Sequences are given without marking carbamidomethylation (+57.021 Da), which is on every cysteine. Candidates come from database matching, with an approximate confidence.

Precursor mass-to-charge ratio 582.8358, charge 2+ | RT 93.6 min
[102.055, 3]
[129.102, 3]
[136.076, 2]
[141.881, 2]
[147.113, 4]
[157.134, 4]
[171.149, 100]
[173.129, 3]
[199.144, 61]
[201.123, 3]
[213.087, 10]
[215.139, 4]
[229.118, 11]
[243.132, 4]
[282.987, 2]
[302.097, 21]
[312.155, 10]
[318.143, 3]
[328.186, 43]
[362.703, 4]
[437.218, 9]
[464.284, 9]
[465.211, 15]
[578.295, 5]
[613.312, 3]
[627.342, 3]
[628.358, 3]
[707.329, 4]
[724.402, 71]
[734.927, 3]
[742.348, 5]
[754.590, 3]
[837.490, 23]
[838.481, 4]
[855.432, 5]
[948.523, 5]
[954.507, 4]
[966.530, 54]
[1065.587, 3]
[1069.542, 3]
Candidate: VVELPYGFIK - almost certain
Modifications: none
Theoretical neutral mass: 1163.6590 Da
Share of listed intensity explained: 82%
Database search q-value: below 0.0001
Precursor neutral mass: 1163.657 Da
Residues the ladder does not order: G7-I9
Fragment annotation:
102.06	immonium E
129.10	y1-18
136.08	immonium Y
147.11	y1
171.15	a2
199.14	b2
201.12	int(VE-28)
215.14	int(EL-28)
229.12	int(VE)
243.13	int(EL)
318.14	int(PYG)
328.19	b3
362.70	y6^2
464.28	y4
465.21	int(PYGF)
578.30	int(PYGFI)
627.34	y5
724.40	y6
837.49	y7
948.52	y8-18
966.53	y8
1065.59	y9

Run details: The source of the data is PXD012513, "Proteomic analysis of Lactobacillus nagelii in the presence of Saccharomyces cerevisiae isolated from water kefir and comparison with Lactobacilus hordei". Recorded for this sample: organism: Liquorilactobacillus hordei; strain: TMW 1.1822; material: whole culture cells; treatment: none (single culture); time: 10 hour; medium: water kefir medium. Proteins were proteolysed with trypsin. Fragment spectra were generated by HCD and measured on Q Exactive HF.